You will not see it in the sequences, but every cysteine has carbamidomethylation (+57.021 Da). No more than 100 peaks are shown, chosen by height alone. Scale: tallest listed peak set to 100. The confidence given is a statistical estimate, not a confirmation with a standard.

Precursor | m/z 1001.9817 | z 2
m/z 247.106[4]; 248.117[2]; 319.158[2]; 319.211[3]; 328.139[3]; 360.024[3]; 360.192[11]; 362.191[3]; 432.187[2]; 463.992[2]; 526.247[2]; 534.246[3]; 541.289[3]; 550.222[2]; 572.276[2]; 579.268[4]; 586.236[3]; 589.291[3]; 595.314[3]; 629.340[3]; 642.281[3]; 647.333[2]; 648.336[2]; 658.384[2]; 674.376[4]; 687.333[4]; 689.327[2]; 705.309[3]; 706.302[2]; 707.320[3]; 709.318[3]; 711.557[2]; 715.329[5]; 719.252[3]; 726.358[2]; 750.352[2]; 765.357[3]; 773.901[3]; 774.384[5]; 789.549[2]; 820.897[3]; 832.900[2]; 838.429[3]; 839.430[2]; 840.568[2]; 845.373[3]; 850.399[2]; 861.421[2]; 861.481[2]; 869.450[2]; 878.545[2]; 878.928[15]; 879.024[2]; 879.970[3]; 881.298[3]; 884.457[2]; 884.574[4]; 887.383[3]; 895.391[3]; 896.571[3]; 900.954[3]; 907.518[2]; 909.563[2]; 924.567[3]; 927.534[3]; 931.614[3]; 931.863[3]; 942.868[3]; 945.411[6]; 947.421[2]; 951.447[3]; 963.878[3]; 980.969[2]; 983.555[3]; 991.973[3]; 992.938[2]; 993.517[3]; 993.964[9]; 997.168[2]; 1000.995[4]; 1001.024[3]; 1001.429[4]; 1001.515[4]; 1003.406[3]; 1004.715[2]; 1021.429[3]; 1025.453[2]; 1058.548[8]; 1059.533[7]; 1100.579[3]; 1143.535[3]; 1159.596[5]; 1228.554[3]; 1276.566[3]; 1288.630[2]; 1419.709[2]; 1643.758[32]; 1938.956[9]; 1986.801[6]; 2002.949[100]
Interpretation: VM(ox)LPEEETPVSQLSQGDK 99%
Mods: oxidation on M2 | Elemental formula: C84H139N21O33S | Monoisotopic mass: 2001.9565 Da | Precursor mass error: -3.8 ppm | Intensity explained: 45% | Cleavages seen: 9 of 17 | Protein match: Crystallin beta-gamma domain containing 1 (CRYBG1, A0A3Q1MCW7) | Residues: 748-765 | Organism: Bos taurus | Neutral mass: 2001.949 Da | Stretches of unproven order: V1-M2, P4-E6, P9-S11, S14-Q15, G16-K18
Marked peaks: b2 = 247.106; y3 = 319.158; b3 = 360.192; y5 = 534.246; y6 = 647.333; a6 = 687.333; b6 = 715.329; y14-NH3++ = 765.357; y16++ = 878.928; b8 = 945.411; y10 = 1058.548; y11 = 1159.596; b11 = 1228.554; y12 = 1288.630; y15 = 1643.758; prec = 2002.949

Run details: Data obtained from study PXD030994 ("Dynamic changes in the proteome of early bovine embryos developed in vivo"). The biological material was derived from Bos taurus. Conditions of this sample: strain: Holstein (donor dams); material: pooled embryos; setting: developed in vivo; time: 8-12 cell stage. Proteins were cut into peptides with trypsin. Which instrument? timsTOF Pro.